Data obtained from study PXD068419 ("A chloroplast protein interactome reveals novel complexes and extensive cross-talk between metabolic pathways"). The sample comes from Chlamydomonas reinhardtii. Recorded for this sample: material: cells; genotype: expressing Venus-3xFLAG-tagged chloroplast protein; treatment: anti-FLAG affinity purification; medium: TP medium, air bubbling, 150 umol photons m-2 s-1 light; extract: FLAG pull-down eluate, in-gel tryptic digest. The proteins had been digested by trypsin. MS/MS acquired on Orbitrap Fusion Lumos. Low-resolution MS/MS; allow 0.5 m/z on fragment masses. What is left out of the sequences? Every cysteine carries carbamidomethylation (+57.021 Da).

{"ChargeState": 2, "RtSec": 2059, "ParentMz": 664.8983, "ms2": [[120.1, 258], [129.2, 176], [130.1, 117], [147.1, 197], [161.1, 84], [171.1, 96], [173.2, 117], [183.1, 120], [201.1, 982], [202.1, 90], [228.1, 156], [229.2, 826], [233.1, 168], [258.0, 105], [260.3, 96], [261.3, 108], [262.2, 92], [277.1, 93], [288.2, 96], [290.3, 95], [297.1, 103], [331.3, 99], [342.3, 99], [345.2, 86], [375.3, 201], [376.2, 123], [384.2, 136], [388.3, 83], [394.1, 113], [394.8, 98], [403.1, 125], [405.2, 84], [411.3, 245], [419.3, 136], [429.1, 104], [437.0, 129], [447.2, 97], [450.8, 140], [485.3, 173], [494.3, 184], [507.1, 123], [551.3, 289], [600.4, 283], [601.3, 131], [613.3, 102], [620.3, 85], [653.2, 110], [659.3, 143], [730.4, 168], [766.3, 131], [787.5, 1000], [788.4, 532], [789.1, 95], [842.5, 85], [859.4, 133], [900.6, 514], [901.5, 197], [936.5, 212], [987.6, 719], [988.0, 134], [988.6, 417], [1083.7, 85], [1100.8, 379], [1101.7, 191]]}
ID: DILSLGSLRVQK
ID confidence: secure, 99%
Modified residues: none | Molecular formula: C58H105N17O18 | Calculated mass: 1327.7823 Da | Share of listed intensity explained: 49% | Protein: Small ribosomal subunit protein uS3c (rps3, Q08365) | Protein positions: 349-360 | Taxon: Chlamydomonas reinhardtii | Neutral mass: 1327.782 Da
Matched peaks:
- y1, 147.1
- a2, 201.1
- b2, 229.2
- b3, 342.3
- b4, 429.1
- y8++, 450.8
- y9++, 494.3
- y6, 730.4
- y7, 787.5
- y7 isotope, 788.4
- y8, 900.6
- y8 isotope, 901.5
- y9, 987.6
- y10-NH3, 1083.7
- y10, 1100.8
- y10 isotope, 1101.7